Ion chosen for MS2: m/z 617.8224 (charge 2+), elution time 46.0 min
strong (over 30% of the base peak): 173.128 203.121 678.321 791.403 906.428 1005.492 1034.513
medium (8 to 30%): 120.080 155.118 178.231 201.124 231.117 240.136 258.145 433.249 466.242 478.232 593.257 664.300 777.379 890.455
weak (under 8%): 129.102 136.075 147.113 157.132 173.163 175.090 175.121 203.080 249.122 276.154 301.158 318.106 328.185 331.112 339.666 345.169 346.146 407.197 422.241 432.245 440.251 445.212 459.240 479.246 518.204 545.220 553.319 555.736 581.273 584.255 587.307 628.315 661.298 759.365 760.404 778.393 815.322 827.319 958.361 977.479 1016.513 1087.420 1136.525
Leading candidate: TVGSLIADAMEK 99%
Formula: C52H91N13O19S
Monoisotopic mass: 1233.6275 Da
Intensity explained: 44%
Cleavages seen: 10 of 11
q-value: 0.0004
Annotated peaks: a2 = 173.13 | y10 = 1034.51 | y6 = 664.30 | y7 = 777.38 | b2 = 201.12 | y4 = 478.23 | y8 = 890.46 | y5 = 593.26 | b3 = 258.15 | b3-H2O = 240.14 | y2 = 276.15 | y10-H2O = 1016.51 | y3 = 407.20 | b5-H2O = 440.25 | y1-H2O = 129.10 | y1 = 147.11 | y7-H2O = 759.37

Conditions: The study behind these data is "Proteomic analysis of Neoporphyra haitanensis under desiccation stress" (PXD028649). Sample origin: Pyropia haitanensis. Conditions of this sample: material: thalli; treatment: desiccation to 5% relative water content. Proteins were subjected to digestion with trypsin. The instrument was Orbitrap Fusion Lumos, and the fragmentation method was HCD.